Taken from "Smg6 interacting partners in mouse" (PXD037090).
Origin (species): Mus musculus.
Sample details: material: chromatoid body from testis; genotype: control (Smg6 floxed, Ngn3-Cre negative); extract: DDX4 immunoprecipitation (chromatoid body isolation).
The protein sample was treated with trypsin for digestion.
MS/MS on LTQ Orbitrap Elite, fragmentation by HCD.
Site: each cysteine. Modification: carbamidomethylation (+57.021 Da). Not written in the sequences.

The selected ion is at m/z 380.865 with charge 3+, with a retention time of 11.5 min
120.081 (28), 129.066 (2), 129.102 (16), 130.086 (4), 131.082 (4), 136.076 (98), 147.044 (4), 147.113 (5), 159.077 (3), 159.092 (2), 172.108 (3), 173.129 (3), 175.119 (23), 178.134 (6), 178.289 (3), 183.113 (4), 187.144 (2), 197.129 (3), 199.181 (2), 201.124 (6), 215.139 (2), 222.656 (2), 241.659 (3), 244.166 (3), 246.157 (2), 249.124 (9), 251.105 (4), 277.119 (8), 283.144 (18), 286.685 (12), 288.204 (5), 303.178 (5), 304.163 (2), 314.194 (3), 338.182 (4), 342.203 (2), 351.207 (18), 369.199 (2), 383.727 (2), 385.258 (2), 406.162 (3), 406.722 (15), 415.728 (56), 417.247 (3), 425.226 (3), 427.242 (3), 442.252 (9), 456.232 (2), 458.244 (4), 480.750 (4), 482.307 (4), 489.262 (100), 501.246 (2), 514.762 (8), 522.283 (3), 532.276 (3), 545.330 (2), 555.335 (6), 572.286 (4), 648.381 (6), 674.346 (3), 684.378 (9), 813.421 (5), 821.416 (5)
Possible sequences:
#1 YFEEIQRR (confidence 99%)
Modified residues: none
Chemical formula: C51H77N15O15
Share of listed intensity explained: 72%
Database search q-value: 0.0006
From protein: Nuclear receptor coactivator 5 (Ncoa5, Q91W39)
Taxon: Mus musculus
Observed mass: 1139.573 Da
Assignments: 489.26 -> y7^2; 136.08 -> Imm-Y; 415.73 -> y6^2; 120.08 -> Imm-F; 175.12 -> y1; 351.21 -> y5^2; 283.14 -> a2; 406.72 -> y6-H2O^2; 286.69 -> y4^2; 684.38 -> y5-NH3; 249.12 -> FE-CO internal; 442.25 -> y3-NH3; 277.12 -> FE internal; 555.34 -> y4-NH3; 813.42 -> y6-NH3; 480.75 -> y7-NH3^2; 314.19 -> y2-NH3; 406.16 -> FEE internal; 342.20 -> y5-H2O^2